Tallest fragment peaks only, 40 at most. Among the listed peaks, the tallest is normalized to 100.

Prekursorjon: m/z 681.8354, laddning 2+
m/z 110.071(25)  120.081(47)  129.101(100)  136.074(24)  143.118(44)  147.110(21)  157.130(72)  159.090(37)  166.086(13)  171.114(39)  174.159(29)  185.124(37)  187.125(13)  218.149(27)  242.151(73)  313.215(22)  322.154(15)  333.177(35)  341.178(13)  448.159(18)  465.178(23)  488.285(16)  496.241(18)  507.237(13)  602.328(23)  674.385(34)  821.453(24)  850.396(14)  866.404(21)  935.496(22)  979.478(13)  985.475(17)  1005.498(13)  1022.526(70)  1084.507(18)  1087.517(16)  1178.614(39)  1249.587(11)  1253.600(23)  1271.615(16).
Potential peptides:
#1 IPDGKPENQFAF [toss-up]
Observed mass: 1361.656 Da
Ions assigned: immonium F at 120.081; y1 at 166.086; b9 at 979.478; y11 at 1249.587

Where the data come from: Digestion of the proteins employed trypsin.